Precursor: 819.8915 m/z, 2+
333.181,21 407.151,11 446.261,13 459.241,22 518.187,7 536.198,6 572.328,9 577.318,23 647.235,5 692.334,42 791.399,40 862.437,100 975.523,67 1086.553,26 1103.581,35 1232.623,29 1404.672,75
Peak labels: {"862.437": "y(8)", "1404.672": "y(13)", "975.523": "y(9)", "692.334": "y(6)", "791.399": "y(7)", "1103.581": "y(10)", "1232.623": "y(11)", "1086.553": "y(10)-NH3", "333.181": "y(3)", "446.261": "y(4)", "407.151": "b(4)", "518.187": "b(5)-H2O", "536.198": "b(5)", "647.235": "b(6)-NH3"}
Proposed sequence: SFGDEQLAVDMLADK, probability 99%
Formula: C70H111N17O26S; Calculated monoisotopic mass: 1637.7607 Da; Precursor mass error: +4.7 ppm; Explained intensity: 90%; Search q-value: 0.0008; Order not shown by the fragments: S1-F2, G3-D4, D10-M11, A13-K15

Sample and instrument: The sample is from Arabidopsis thaliana. Sample details: strain: Col-0; time: 2.5 weeks growth; medium: soil, 16 hour photoperiod. The digestion used trypsin. Source instrument: Q Exactive.